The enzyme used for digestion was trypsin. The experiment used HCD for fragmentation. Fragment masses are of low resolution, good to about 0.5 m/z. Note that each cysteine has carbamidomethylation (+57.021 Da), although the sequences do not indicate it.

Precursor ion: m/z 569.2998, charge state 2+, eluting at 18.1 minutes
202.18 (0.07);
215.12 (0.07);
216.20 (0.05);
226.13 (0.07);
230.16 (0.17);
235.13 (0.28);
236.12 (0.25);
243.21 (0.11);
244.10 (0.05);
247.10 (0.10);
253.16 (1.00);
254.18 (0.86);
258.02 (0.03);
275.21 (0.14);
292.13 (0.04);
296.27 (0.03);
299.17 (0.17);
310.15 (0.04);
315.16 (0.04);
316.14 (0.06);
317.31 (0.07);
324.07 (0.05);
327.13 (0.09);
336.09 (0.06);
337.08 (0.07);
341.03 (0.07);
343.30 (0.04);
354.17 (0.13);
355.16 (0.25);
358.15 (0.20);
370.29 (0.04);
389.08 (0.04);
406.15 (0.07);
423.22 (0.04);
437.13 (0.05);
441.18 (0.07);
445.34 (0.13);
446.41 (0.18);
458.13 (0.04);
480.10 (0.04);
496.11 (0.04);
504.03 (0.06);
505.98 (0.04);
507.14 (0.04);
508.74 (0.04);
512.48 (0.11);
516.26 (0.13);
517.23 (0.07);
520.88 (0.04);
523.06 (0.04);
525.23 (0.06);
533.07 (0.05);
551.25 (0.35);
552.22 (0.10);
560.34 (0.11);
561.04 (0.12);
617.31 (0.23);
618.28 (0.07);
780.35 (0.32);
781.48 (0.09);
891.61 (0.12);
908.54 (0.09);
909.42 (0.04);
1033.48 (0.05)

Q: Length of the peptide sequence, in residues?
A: Peptide length = 10 residues.

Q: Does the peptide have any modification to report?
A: Modifications to report: none.

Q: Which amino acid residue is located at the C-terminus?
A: Lysine, i.e. K.

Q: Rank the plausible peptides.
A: NDQYTAGIKK, 99%

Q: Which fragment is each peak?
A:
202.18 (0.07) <a2>;
215.12 (0.07) <?>;
216.20 (0.05) <?>;
226.13 (0.07) <?>;
230.16 (0.17) <b2>;
235.13 (0.28) <?>;
236.12 (0.25) <?>;
243.21 (0.11) <?>;
244.10 (0.05) <?>;
247.10 (0.10) <?>;
253.16 (1.00) <?>;
254.18 (0.86) <?>;
258.02 (0.03) <?>;
275.21 (0.14) <y2>;
292.13 (0.04) <?>;
296.27 (0.03) <?>;
299.17 (0.17) <?>;
310.15 (0.04) <?>;
315.16 (0.04) <?>;
316.14 (0.06) <?>;
317.31 (0.07) <?>;
324.07 (0.05) <?>;
327.13 (0.09) <?>;
336.09 (0.06) <?>;
337.08 (0.07) <?>;
341.03 (0.07) <b3-NH3>;
343.30 (0.04) <?>;
354.17 (0.13) <?>;
355.16 (0.25) <?>;
358.15 (0.20) <b3>;
370.29 (0.04) <y3-H2O>;
389.08 (0.04) <?>;
406.15 (0.07) <?>;
423.22 (0.04) <?>;
437.13 (0.05) <?>;
441.18 (0.07) <?>;
445.34 (0.13) <y4>;
446.41 (0.18) <?>;
458.13 (0.04) <?>;
480.10 (0.04) <?>;
496.11 (0.04) <?>;
504.03 (0.06) <?>;
505.98 (0.04) <?>;
507.14 (0.04) <?>;
508.74 (0.04) <?>;
512.48 (0.11) <y9^2+>;
516.26 (0.13) <y5>;
517.23 (0.07) <?>;
520.88 (0.04) <?>;
523.06 (0.04) <?>;
525.23 (0.06) <?>;
533.07 (0.05) <?>;
551.25 (0.35) <?>;
552.22 (0.10) <?>;
560.34 (0.11) <prec-H2O^2+>;
561.04 (0.12) <?>;
617.31 (0.23) <y6>;
618.28 (0.07) <y6 isotope>;
780.35 (0.32) <y7>;
781.48 (0.09) <y7 isotope>;
891.61 (0.12) <?>;
908.54 (0.09) <y8>;
909.42 (0.04) <y8 isotope>;
1033.48 (0.05) <?>

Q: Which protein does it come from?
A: Uncharacterized UDP-glucosyltransferase YdhE (ydhE, O05496), residues 359 to 368.

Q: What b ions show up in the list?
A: b2 and b3.